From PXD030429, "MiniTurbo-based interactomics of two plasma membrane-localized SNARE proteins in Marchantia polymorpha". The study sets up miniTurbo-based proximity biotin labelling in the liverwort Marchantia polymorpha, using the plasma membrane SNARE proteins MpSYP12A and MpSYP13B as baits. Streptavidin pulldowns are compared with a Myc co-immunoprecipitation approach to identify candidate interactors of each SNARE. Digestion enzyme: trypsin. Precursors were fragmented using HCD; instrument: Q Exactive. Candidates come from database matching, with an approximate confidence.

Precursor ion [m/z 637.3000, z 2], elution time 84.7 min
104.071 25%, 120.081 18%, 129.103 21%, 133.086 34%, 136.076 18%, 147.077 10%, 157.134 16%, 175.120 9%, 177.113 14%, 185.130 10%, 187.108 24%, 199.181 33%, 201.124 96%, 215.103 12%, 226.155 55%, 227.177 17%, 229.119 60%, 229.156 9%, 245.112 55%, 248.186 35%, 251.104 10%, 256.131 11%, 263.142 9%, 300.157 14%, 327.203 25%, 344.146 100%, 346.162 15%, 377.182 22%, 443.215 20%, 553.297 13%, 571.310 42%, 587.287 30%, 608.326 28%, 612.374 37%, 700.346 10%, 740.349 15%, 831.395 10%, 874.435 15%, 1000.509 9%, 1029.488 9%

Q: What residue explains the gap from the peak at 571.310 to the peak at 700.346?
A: The spacing comes out at 129.036. That corresponds to glutamate (E), residue mass 129.043.

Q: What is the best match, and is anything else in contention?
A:
1. DLDVMEPKTPE	90%

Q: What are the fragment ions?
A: 245.112 = y_2 | 346.162 = y_3 | 571.310 = y_5 | 700.346 = y_6 | 831.395 = y_7 | 229.119 = b_2 | 344.146 = b_3 | 443.215 = b_4 | 1029.488 = b_9 | 553.297 = y_5-H2O | 201.124 = a_2 | 187.108 = int(DV-CO) | 215.103 = int(DV) | 226.155 = int(PK) | 327.203 = int(PKT)

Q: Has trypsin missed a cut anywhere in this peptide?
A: After K8; 1 in total.

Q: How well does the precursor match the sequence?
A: Against the calculated m/z of 637.3027, the error is -4.2 ppm.